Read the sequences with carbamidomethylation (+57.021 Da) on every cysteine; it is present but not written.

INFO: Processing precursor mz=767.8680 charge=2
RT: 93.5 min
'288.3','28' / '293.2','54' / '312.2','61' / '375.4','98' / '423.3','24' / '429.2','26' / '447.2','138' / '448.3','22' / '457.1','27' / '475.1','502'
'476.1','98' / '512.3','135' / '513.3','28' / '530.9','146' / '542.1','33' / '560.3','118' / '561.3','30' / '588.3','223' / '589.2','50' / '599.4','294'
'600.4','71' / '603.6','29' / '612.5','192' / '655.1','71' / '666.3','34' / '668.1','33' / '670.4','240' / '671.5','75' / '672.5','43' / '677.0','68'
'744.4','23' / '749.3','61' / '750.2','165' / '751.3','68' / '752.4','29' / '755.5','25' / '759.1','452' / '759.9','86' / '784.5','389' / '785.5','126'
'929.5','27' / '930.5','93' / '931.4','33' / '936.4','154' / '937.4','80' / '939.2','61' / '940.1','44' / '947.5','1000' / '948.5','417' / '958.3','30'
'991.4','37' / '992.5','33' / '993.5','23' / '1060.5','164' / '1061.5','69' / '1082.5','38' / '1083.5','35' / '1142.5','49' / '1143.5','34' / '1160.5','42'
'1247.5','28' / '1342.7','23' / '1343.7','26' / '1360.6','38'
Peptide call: [Gln->pyro-Glu]-QAEYIYNASHSIR (0.99)
Modifications: cyclisation to pyroglutamate on the N-terminus | Precursor mass error: +0.2 ppm | Matched intensity: 83% | Bond coverage: 11 of 12 | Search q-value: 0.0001 | Neutral mass: 1533.721 Da | Order not shown by the fragments: Q1-A2
Annotated peaks:
| m/z | ion |
|---|---|
| 288.3 | y2+ |
| 375.4 | y3+ |
| 512.3 | y4+ |
| 599.4 | y5+ |
| 670.4 | y6+ |
| 784.5 | y7+ |
| 947.5 | y8+ |
| 1060.5 | y9+ |
| 530.9 | y9++ |
| 612.5 | y10++ |
| 677.0 | y11++ |
| 312.2 | b3+ |
| 475.1 | b4+ |
| 588.3 | b5+ |
| 936.4 | b8+ |
| 1160.5 | b10+ |
| 1247.5 | b11+ |
| 1360.6 | b12+ |
| 929.5 | y8-H2O+ |
| 930.5 | y8-NH3+ |
| 457.1 | b4-H2O+ |
| 1142.5 | b10-H2O+ |
| 1342.7 | b12-H2O+ |
| 1343.7 | b12-NH3+ |
| 447.2 | a4+ |
| 560.3 | a5+ |
| 759.1 | precursor-H2O++ |
| 476.1 | b4+ isotope |
| 513.3 | y4+ isotope |
| 589.2 | b5+ isotope |
| 600.4 | y5+ isotope |
| 671.5 | y6+ isotope |
| 785.5 | y7+ isotope |
| 931.4 | y8-NH3+ isotope |
| 937.4 | b8+ isotope |
| 948.5 | y8+ isotope |
| 1061.5 | y9+ isotope |

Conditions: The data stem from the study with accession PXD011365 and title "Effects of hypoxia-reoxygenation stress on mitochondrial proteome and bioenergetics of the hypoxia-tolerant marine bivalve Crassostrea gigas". Sample from Magallana gigas. Sample details: material: gill mitochondria; extract: phosphoprotein-enriched mitochondrial proteins. The proteins were cleaved with trypsin. Ion dissociation was performed by CID. Expect fragment mass errors of up to 0.5 m/z.